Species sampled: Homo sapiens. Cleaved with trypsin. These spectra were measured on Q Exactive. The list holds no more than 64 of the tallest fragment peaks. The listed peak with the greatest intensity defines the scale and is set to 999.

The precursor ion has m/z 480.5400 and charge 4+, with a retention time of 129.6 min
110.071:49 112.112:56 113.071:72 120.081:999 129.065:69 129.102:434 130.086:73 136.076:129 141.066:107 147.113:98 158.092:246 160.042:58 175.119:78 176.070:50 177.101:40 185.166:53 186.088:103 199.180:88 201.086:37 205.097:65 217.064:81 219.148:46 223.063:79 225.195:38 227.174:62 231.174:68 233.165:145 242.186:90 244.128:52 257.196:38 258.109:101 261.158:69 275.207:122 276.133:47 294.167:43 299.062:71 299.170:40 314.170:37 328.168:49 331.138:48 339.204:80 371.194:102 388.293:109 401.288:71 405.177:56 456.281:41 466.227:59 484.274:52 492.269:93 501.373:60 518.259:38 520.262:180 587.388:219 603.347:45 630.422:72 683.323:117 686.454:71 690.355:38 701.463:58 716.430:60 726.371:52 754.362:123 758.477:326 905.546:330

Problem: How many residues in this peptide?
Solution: Residues: 17.

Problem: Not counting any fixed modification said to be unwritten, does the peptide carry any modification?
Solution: No, there is none to report.

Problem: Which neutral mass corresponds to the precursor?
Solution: The expression (m/z − 1.00728) × 4 evaluates to 1918.131 Da.

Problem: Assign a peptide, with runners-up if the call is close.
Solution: NAIDKLFVLFGAEILKK - 0.99

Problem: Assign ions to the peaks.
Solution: {"y1": 147.113, "y2": 275.207, "y3": 388.293, "y4": 501.373, "y5": 630.422, "y6": 701.463, "y7": 758.477, "y8": 905.546, "b2": 186.088, "b3": 299.170, "y1-H2O": 129.102, "y1-NH3": 130.086, "y2-H2O": 257.196, "a2": 158.092, "GAE internal": 258.109, "FGA internal": 276.133, "AEI internal": 314.170, "GAEI internal": 371.194, "FGAE internal": 405.177, "immonium F": 120.081}

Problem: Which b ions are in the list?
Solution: b2 and b3.

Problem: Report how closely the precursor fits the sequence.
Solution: The computed m/z is 480.5396; the error is therefore +0.9 ppm.